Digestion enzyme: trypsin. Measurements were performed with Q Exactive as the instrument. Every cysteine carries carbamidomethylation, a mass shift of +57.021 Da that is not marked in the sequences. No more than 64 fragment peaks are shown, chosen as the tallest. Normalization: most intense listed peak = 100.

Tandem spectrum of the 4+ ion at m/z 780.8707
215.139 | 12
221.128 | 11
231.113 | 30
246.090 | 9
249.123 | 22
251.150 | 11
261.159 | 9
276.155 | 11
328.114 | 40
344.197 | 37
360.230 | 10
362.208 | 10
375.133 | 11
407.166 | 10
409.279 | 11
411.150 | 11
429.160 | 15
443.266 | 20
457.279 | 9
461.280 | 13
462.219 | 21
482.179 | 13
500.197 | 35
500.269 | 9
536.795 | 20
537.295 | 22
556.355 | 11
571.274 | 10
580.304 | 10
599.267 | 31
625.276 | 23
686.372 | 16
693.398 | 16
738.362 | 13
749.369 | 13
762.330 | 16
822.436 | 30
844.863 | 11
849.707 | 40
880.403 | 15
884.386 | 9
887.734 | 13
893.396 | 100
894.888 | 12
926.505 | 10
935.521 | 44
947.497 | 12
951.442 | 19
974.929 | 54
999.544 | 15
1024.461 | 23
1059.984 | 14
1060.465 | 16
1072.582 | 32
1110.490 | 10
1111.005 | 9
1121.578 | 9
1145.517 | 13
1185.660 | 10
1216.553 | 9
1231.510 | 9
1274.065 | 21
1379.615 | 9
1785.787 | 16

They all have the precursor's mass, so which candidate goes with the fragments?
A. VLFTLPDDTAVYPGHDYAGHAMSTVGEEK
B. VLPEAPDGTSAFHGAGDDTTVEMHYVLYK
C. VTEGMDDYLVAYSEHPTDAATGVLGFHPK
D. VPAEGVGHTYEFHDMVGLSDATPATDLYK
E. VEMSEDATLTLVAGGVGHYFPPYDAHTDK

A - VLFTLPDDTAVYPGHDYAGHAMSTVGEEK. A count of matched b and y ions gives 19 for A, 1 for B, 0 for C, 0 for D and 1 for E.

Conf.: 99%
Fragment annotation: y2 276.155, internal-PDD 328.114, internal-LFT-H2O 344.197, b3 360.230, internal-LFT 362.208, internal-PGHD 407.166, internal-PDDT 429.160, b4-H2O 443.266, b4 461.280, y4 462.219, internal-PDDTA 500.197, b5-H2O 556.355, internal-PDDTAV 599.267, y7 749.369, y16^2 844.863, y24^3 849.707, y8 880.403, y17-H2O^2 884.386, y17^2 893.396, y9 951.442, y18^2 974.929, y19^2 1024.461, y20^2 1059.984, y21^2 1110.490, y11 1145.517, y12 1216.553, y24^2 1274.065, y13 1379.615, y17 1785.787